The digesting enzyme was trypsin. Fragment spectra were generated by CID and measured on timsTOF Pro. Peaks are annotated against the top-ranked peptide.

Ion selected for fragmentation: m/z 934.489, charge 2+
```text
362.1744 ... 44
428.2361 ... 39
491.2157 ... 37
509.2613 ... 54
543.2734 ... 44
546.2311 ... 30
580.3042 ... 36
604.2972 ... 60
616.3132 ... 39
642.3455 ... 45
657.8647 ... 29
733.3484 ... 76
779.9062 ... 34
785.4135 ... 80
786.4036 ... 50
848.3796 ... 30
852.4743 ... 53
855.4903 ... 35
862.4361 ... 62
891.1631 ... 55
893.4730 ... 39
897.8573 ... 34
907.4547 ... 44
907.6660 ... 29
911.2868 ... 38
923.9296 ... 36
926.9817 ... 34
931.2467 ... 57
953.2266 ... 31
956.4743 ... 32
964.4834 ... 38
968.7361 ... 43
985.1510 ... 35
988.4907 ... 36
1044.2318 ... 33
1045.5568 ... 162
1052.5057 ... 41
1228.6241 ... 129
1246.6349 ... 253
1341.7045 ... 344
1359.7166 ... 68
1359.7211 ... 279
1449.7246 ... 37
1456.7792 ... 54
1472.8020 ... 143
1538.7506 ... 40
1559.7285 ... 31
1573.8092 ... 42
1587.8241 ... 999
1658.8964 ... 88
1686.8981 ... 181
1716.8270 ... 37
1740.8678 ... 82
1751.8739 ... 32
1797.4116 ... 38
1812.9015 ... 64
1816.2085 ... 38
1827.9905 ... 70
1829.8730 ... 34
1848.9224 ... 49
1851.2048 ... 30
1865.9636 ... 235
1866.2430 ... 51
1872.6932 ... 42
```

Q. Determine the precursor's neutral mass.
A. The neutral mass is 1866.963 Da, from (m/z − 1.00728) × 2.

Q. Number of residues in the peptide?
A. Residues: 16.

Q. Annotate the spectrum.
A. 509.2613 -> y4, 362.1744 -> b3, 491.2157 -> b4, 604.2972 -> b5, 733.3484 -> b6, 1045.5568 -> b9, 580.3042 -> b10 2+, 1246.6349 -> b11, 1359.7211 -> b12, 1472.8020 -> b13, 1587.8241 -> b14, 1686.8981 -> b15, 1228.6241 -> b11-H2O, 1341.7045 -> b12-H2O, 785.4135 -> b14-H2O 2+, 1658.8964 -> a15

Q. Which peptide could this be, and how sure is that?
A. M(ox)LTELEKALNSIIDVY
ID confidence: confident

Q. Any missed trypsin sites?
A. 1 skipped, after K7.